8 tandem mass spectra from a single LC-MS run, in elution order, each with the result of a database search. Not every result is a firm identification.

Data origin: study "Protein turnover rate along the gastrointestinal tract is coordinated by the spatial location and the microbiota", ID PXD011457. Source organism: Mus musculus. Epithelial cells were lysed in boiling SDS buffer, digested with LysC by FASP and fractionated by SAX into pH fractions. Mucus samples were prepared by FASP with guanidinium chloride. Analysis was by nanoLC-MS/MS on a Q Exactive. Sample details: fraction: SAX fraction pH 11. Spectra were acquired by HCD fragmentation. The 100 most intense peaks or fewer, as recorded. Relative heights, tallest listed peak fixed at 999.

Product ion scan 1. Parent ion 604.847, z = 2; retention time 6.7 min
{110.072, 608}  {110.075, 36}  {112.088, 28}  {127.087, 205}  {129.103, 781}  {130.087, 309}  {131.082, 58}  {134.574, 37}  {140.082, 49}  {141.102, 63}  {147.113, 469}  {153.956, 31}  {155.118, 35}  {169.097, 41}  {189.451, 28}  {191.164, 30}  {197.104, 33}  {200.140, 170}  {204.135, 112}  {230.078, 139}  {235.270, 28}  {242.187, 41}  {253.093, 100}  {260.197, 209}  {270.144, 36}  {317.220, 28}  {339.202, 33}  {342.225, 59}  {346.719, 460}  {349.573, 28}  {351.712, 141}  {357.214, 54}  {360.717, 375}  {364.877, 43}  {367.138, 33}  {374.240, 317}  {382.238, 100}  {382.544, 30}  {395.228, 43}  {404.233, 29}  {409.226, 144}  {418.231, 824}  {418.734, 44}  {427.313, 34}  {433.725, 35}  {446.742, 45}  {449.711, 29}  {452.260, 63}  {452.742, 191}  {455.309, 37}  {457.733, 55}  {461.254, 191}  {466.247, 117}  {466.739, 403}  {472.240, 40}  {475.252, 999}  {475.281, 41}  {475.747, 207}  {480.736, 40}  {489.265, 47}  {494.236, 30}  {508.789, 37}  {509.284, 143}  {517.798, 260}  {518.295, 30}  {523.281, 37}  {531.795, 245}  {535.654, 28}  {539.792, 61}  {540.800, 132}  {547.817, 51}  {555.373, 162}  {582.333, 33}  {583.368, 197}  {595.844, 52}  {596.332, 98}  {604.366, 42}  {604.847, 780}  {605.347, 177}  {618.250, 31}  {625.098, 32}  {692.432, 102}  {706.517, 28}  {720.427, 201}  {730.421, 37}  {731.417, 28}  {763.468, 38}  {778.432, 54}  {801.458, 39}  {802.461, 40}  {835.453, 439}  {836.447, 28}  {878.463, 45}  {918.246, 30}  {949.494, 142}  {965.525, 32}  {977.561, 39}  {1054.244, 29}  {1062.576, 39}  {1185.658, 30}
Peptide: [Carbamidomethyl]-RKLGAHDNLK - 50%; alternatively RK[Carbamidomethyl]LGAHDNLK - 15%; alternatively something unlisted - 35%
Matched peaks (best match): 147.11 [y1] | 260.20 [y2] | 374.24 [y3] | 489.27 [y4] | 342.23 [b2] | 455.31 [b3] | 583.37 [b5] | 720.43 [b6] | 360.72 [b6 2+] | 835.45 [b7] | 418.23 [b7 2+] | 949.49 [b8] | 475.25 [b8 2+] | 1062.58 [b9] | 531.80 [b9 2+] | 129.10 [y1-H2O] | 130.09 [y1-NH3] | 242.19 [y2-H2O] | 357.21 [y3-NH3] | 472.24 [y4-NH3] | 977.56 [y9-H2O] | 351.71 [b6-H2O 2+] | 409.23 [b7-H2O 2+] | 466.25 [b8-H2O 2+] | 466.74 [b8-NH3 2+] | 523.28 [b9-NH3 2+] | 427.31 [a3] | 555.37 [a5] | 692.43 [a6] | 595.84 [prec-H2O 2+] | 596.33 [prec-NH3 2+] | 604.85 [prec 2+] | 230.08 [internal DN] | 253.09 [internal HD] | 367.14 [internal HDN] | 110.07 [imm. H] | 112.09 [imm. R-NH3] | 418.73 [b7 2+ 13C] | 605.35 [prec 2+ 13C]

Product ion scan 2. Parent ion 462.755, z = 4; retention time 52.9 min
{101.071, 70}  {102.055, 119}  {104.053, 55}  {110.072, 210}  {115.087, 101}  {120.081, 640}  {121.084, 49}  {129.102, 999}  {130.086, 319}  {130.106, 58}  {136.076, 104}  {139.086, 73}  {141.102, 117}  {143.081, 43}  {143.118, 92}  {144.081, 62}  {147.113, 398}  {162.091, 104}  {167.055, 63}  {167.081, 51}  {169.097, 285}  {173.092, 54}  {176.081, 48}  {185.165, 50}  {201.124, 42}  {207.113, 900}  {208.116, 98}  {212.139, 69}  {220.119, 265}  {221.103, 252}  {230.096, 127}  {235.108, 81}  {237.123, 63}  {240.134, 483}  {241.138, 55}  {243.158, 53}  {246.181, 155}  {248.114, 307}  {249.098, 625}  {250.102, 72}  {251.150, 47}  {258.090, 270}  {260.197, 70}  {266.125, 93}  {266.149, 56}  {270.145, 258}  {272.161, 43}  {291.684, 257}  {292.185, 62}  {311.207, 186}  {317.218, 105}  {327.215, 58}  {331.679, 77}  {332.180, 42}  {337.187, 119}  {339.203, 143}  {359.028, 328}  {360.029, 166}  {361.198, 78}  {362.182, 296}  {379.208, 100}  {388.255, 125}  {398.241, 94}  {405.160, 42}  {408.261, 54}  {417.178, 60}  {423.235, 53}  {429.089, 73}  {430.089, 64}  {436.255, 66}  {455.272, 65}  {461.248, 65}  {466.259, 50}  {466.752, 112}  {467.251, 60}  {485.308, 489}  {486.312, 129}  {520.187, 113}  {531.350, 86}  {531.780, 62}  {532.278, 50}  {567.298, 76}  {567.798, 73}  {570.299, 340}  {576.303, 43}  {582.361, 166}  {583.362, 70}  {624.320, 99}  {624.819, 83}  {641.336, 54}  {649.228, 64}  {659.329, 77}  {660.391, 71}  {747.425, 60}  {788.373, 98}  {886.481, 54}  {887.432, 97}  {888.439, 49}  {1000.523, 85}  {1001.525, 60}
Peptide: QHLVEVRSMANPPAAVK at M+1 - 99%
Mods: none
Calculated monoisotopic mass: 1845.9883 Da
Backbone bonds with an ion: 9 of 16
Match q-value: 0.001
Matched peaks: 147.11 [y1] | 246.18 [y2] | 317.22 [y3] | 388.26 [y4] | 485.31 [y5] | 243.16 [y5 2+] | 582.36 [y6] | 291.68 [y6 2+] | 266.13 [b2] | 379.21 [b3] | 576.30 [b10 2+] | 129.10 [y1-H2O] | 130.09 [y1-NH3] | 248.11 [b2-H2O] | 249.10 [b2-NH3] | 361.20 [b3-H2O] | 362.18 [b3-NH3] | 423.24 [b7-NH3 2+] | 466.26 [b8-H2O 2+] | 466.75 [b8-NH3 2+] | 531.78 [b9-H2O 2+] | 567.30 [b10-H2O 2+] | 624.32 [b11-H2O 2+] | 101.07 [a1] | 240.13 [internal PAA] | 266.15 [internal PPA] | 337.19 [internal PPAA] | 339.20 [internal PAAV] | 436.26 [internal PPAAV] | 102.06 [imm. E] | 104.05 [imm. M] | 110.07 [imm. H] | 130.11 [y1-H2O 13C] | 241.14 [internal PAA 13C] | 250.10 [b2-NH3 13C] | 292.19 [y6 2+ 13C] | 467.25 [b8-NH3 2+ 13C] | 486.31 [y5 13C] | 532.28 [b9-H2O 2+ 13C] | 567.80 [b10-H2O 2+ 13C] | 583.36 [y6 13C] | 624.82 [b11-H2O 2+ 13C]

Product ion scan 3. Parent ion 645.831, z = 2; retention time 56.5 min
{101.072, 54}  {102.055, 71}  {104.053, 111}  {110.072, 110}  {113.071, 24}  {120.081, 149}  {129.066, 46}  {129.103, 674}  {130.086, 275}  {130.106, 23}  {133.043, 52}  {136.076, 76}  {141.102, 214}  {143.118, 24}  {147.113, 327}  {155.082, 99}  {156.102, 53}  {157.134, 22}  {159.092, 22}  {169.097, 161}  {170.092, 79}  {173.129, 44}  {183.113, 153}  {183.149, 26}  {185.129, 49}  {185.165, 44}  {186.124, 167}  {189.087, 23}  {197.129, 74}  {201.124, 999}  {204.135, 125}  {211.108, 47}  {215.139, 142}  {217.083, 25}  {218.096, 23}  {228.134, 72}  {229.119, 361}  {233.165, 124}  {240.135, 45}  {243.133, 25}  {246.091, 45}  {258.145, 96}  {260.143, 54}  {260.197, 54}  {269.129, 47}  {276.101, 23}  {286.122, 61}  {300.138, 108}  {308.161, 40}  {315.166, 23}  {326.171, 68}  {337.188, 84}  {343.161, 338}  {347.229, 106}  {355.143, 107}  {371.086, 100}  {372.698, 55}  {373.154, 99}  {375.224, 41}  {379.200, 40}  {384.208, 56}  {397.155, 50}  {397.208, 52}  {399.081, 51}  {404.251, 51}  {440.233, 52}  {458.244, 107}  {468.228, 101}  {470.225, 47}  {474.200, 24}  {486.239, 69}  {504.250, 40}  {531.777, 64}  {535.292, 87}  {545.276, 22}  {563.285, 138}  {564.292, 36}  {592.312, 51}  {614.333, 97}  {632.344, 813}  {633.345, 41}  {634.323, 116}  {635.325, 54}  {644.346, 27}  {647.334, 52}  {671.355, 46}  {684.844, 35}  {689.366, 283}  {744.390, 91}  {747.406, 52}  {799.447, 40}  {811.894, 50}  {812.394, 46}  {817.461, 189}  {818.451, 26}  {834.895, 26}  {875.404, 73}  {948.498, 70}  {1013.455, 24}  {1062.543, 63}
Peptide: DLNMKPGM[Carbamidomethyl]SLK - 35%; alternatively DLNMK[Carbamidomethyl]PGMSLK - 35%; alternatively something unlisted - 30%
Matched peaks (best match): 147.11 [y1] | 260.20 [y2] | 347.23 [y3] | 535.29 [y4] | 592.31 [y5] | 689.37 [y6] | 817.46 [y7] | 948.50 [y8] | 1062.54 [y9] | 531.78 [y9 2+] | 229.12 [b2] | 343.16 [b3] | 474.20 [b4] | 129.10 [y1-H2O] | 130.09 [y1-NH3] | 671.36 [y6-H2O] | 799.45 [y7-H2O] | 211.11 [b2-H2O] | 1013.46 [b9-H2O] | 201.12 [a2] | 315.17 [a3] | 104.05 [imm. M] | 130.11 [y1-H2O 13C]

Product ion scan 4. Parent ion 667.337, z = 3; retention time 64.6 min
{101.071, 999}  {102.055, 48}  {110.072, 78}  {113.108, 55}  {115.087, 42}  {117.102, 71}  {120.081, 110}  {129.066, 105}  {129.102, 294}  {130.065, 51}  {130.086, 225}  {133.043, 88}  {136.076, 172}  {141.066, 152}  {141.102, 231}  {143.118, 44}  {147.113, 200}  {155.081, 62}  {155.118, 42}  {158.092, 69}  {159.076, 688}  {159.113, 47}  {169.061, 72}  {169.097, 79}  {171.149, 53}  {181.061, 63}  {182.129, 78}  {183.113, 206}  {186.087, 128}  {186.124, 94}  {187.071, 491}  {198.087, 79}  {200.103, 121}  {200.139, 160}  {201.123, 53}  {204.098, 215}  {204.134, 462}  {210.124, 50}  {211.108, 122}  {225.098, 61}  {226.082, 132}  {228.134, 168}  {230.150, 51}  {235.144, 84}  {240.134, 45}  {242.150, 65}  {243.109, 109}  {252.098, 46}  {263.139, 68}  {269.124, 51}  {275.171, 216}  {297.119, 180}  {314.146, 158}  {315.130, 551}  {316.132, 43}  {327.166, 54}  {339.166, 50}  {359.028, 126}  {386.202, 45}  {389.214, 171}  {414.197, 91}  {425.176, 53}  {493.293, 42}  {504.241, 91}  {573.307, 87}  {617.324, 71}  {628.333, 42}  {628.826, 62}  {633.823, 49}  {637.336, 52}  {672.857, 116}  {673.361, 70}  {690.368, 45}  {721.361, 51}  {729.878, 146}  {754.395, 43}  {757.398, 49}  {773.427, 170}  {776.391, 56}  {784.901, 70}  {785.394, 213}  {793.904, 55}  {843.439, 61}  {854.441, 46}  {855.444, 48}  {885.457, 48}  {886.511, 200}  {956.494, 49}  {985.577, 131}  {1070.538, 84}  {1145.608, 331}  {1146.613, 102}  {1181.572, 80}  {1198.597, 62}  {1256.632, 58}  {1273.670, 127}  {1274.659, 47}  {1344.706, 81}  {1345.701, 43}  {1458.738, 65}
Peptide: no confident match

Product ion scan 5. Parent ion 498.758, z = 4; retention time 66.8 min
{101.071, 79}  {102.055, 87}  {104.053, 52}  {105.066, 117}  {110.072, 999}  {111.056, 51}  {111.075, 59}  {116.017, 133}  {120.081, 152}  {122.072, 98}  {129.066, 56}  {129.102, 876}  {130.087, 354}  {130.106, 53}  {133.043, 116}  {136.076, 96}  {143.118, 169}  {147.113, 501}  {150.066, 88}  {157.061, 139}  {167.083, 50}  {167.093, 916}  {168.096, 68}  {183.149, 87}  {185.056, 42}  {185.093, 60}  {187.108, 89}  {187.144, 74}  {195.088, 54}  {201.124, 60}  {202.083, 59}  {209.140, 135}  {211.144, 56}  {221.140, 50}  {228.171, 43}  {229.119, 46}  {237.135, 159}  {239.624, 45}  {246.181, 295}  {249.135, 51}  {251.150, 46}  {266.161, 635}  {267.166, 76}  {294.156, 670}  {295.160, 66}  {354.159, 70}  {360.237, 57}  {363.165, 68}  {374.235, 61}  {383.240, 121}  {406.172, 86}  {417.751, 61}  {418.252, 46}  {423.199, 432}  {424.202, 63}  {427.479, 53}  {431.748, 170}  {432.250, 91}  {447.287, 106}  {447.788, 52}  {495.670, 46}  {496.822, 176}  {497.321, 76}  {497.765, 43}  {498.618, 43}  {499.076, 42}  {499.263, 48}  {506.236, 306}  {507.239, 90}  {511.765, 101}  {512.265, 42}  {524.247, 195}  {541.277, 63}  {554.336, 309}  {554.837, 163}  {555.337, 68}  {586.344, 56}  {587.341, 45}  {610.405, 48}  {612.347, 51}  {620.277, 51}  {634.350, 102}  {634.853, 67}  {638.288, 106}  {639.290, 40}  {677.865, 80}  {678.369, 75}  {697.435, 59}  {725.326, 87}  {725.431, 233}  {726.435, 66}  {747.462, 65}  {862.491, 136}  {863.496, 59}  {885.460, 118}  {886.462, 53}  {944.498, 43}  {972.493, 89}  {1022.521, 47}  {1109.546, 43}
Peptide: [Carbamidomethyl]-HVETNSC[Carbamidomethyl]DVQRLLHVK - 75%; alternatively H[Carbamidomethyl]VETNSC[Carbamidomethyl]DVQRLLHVK - 15%
Matched peaks (best match): 147.11 [y1] | 246.18 [y2] | 383.24 [y3] | 447.29 [y7 2+] | 496.82 [y8 2+] | 554.34 [y9 2+] | 634.35 [y10 2+] | 677.87 [y11 2+] | 195.09 [b1] | 294.16 [b2] | 423.20 [b3] | 524.25 [b4] | 638.29 [b5] | 725.33 [b6] | 363.17 [b6 2+] | 129.10 [y1-H2O] | 130.09 [y1-NH3] | 228.17 [y2-H2O] | 506.24 [b4-H2O] | 620.28 [b5-H2O] | 354.16 [b6-H2O 2+] | 167.09 [a1] | 266.16 [a2] | 201.12 [internal VE-CO] | 202.08 [internal NS] | 209.14 [internal HV-CO] | 229.12 [internal VE] | 237.14 [internal HV] | 251.15 [internal LH] | 497.32 [internal VQRL] | 499.26 [internal DVQR] | 101.07 [imm. Q] | 102.06 [imm. E] | 110.07 [imm. H] | 133.04 [imm. C(cam)] | 111.08 [imm. H 13C] | 130.11 [y1-H2O 13C] | 168.10 [a1 13C] | 267.17 [a2 13C] | 295.16 [b2 13C] | 424.20 [b3 13C] | 447.79 [y7 2+ 13C] | 507.24 [b4-H2O 13C] | 554.84 [y9 2+ 13C] | 555.34 [y9 2+ 13C2] | 634.85 [y10 2+ 13C] | 639.29 [b5 13C] | 678.37 [y11 2+ 13C]

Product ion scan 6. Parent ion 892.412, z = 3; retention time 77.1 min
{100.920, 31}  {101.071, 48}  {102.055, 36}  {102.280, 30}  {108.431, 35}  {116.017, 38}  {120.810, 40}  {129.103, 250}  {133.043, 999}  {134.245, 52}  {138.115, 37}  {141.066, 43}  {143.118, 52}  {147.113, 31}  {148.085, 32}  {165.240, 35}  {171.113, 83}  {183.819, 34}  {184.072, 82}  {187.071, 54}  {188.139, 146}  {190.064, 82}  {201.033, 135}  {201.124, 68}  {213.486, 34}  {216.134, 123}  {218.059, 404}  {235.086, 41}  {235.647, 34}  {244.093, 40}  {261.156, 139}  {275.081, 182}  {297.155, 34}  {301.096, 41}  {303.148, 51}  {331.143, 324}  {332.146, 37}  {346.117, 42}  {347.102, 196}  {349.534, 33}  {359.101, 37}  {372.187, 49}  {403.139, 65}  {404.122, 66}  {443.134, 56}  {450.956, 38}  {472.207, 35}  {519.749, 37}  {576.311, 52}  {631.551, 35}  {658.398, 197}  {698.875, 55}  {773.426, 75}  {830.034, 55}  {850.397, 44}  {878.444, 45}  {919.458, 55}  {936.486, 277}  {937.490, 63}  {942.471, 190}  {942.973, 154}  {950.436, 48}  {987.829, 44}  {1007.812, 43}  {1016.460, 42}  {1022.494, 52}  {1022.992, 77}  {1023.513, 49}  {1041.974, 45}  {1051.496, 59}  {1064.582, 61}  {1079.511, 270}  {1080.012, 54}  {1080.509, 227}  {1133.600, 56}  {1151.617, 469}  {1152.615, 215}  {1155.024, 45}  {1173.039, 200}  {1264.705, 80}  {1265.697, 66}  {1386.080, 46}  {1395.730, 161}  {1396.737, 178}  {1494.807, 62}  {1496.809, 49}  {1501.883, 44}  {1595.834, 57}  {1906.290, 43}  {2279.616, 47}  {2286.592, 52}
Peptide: LGC[Carbamidomethyl]GEGGC[Carbamidomethyl]GAC[Carbamidomethyl]TVMISKYDRLQNK at M+1 - 99%
Mods: carbamidomethylation on C3, carbamidomethylation on C8 and carbamidomethylation on C11
Calculated monoisotopic mass: 2673.2131 Da
Backbone bonds with an ion: 16 of 23
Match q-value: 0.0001
Matched peaks: 147.11 [y1] | 261.16 [y2] | 658.40 [y5] | 773.43 [y6] | 936.49 [y7] | 1064.58 [y8] | 1151.62 [y9] | 576.31 [y9 2+] | 1264.71 [y10] | 1395.73 [y11] | 1494.81 [y12] | 878.44 [y14 2+] | 942.47 [y16 2+] | 1022.49 [y17 2+] | 1079.51 [y19 2+] | 171.11 [b2] | 331.14 [b3] | 129.10 [y1-H2O] | 372.19 [y3-NH3] | 919.46 [y7-NH3] | 1133.60 [y9-H2O] | 143.12 [a2] | 303.15 [a3] | 244.09 [internal GEG] | 275.08 [internal GC[Carbamidomethyl]G] | 346.12 [internal GC[Carbamidomethyl]GA] | 347.10 [internal C[Carbamidomethyl]GE] | 404.12 [internal GC[Carbamidomethyl]GE] | 101.07 [imm. Q] | 102.06 [imm. E] | 133.04 [imm. C(cam)] | 332.15 [b3 13C] | 937.49 [y7 13C] | 942.97 [y16 2+ 13C] | 1022.99 [y17 2+ 13C] | 1080.01 [y19 2+ 13C] | 1152.62 [y9 13C] | 1396.74 [y11 13C]

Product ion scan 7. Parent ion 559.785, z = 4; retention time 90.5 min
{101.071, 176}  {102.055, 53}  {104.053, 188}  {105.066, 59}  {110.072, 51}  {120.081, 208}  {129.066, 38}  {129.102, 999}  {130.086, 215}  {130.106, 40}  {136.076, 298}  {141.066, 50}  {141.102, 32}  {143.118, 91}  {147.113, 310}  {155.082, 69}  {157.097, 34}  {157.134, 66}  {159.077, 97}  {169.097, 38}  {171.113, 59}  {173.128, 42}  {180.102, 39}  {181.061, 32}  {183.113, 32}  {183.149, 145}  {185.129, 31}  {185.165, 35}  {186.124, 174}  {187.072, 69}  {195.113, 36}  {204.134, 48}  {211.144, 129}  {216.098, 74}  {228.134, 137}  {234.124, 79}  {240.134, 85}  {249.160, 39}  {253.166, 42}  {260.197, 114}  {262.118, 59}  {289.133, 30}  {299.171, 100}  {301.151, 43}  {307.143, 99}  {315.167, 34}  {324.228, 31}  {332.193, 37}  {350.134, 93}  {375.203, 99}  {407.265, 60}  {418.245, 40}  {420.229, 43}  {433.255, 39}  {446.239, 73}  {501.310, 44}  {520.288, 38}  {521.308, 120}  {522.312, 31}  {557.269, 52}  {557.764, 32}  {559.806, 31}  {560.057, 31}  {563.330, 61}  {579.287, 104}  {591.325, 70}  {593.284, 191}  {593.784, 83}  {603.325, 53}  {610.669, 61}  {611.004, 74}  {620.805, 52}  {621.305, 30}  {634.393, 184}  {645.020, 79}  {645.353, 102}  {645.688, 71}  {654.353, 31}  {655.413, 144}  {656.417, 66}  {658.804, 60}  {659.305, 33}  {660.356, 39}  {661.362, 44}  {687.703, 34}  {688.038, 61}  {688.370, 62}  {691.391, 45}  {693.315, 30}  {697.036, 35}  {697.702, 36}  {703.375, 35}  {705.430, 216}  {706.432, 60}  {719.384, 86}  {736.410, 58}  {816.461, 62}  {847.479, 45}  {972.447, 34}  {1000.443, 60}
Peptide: GKN[Deamidated]ANAQERSGAMSQALNFIK - 85%; alternatively GKNAN[Deamidated]AQERSGAMSQALNFIK - 10%
Mods: deamidation on N3
Calculated monoisotopic mass: 2235.1066 Da
Backbone bonds with an ion: 11 of 20
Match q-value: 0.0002
Matched peaks (best match): 147.11 [y1] | 260.20 [y2] | 407.27 [y3] | 204.13 [y3 2+] | 521.31 [y4] | 634.39 [y5] | 705.43 [y6] | 186.12 [b2] | 301.15 [b3] | 557.27 [b6] | 593.28 [b12 2+] | 658.80 [b13 2+] | 129.10 [y1-H2O] | 130.09 [y1-NH3] | 816.46 [y7-NH3] | 169.10 [b2-NH3] | 693.32 [b14-H2O 2+] | 216.10 [internal SGA] | 299.17 [internal ALN] | 315.17 [internal KN[Deamidated]A] | 375.20 [internal LNF] | 446.24 [internal ALNF] | 101.07 [imm. Q] | 102.06 [imm. E] | 104.05 [imm. M] | 120.08 [imm. F] | 130.11 [y1-H2O 13C] | 522.31 [y4 13C] | 593.78 [b12 2+ 13C] | 659.31 [b13 2+ 13C] | 706.43 [y6 13C]

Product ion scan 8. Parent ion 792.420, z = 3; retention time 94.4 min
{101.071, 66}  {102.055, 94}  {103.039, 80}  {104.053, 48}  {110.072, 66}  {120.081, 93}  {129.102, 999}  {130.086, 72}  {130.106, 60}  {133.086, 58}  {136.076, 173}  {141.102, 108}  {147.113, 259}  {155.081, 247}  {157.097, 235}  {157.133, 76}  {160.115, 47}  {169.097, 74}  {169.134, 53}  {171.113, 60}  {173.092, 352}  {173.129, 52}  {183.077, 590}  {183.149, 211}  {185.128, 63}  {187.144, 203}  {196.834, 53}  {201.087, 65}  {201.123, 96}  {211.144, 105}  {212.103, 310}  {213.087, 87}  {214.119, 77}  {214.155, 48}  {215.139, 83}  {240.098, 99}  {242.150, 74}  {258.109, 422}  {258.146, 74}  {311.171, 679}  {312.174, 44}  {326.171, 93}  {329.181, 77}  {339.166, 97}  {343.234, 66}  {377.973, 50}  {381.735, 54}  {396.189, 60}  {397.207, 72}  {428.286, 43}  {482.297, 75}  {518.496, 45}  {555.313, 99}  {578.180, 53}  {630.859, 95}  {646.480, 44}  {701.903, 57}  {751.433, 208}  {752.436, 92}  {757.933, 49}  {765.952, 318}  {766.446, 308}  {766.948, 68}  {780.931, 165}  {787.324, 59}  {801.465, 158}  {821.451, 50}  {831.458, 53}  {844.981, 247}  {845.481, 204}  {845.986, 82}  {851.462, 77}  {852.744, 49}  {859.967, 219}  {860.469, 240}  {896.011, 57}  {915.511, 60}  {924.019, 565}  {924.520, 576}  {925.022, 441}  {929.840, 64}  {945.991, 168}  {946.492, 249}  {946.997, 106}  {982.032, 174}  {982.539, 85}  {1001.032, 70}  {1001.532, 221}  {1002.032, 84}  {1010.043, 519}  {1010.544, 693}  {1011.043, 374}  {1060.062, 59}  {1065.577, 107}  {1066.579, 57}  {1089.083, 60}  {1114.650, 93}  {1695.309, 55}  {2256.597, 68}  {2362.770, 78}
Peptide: EAGVGN[Deamidated]GTSAPVRLPFSGFRVQK - 90%
Mods: deamidation on N6
Calculated monoisotopic mass: 2374.2393 Da
Backbone bonds with an ion: 10 of 22
Matched peaks: 147.11 [y1] | 821.45 [y7] | 1065.58 [y9] | 765.95 [y13 2+] | 801.47 [y14 2+] | 844.98 [y15 2+] | 924.02 [y17 2+] | 1010.04 [y19 2+] | 201.09 [b2] | 258.11 [b3] | 129.10 [y1-H2O] | 130.09 [y1-NH3] | 258.15 [y2-NH3] | 915.51 [y17-NH3 2+] | 1001.03 [y19-H2O 2+] | 1001.53 [y19-NH3 2+] | 183.08 [b2-H2O] | 240.10 [b3-H2O] | 339.17 [b4-H2O] | 396.19 [b5-H2O] | 102.06 [a1] | 173.09 [a2] | 214.12 [internal GVG] | 101.07 [imm. Q] | 120.08 [imm. F] | 130.11 [y1-H2O 13C] | 845.48 [y15 2+ 13C] | 845.99 [y15 2+ 13C2] | 924.52 [y17 2+ 13C] | 925.02 [y17 2+ 13C2] | 1002.03 [y19-NH3 2+ 13C] | 1010.54 [y19 2+ 13C] | 1011.04 [y19 2+ 13C2] | 1066.58 [y9 13C]